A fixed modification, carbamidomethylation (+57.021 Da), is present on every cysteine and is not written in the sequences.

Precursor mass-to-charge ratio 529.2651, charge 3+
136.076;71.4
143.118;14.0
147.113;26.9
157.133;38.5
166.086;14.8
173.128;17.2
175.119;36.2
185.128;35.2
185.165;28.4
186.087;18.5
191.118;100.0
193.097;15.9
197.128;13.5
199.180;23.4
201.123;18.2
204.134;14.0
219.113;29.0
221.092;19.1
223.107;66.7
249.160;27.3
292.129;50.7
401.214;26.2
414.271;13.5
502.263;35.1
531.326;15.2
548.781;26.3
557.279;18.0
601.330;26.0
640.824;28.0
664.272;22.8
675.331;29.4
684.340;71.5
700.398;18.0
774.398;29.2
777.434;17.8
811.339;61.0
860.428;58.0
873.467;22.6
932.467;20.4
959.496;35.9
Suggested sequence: AFSPSHVCVVTPER [near certain, 99%]
Modified residues: only the fixed ones | Precursor error: +1.0 ppm | Intensity explained: 44% | Bonds covered: 10 of 13 | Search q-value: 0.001 | Precursor neutral mass: 1584.773 Da
What each peak is:
173.128 int. VT-CO
175.119 y1
191.118 a2
201.123 int. VT
219.113 b2
401.214 y3
502.263 y4
548.781 y9(2+)
601.330 y5
640.824 y11(2+)
675.331 y12-H2O(2+)
684.340 y12(2+)
700.398 y6
860.428 y7
959.496 y8

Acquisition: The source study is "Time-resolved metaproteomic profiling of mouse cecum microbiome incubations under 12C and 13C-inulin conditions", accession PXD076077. Protease used: trypsin. MS instrument: Orbitrap Fusion | fragmentation: HCD.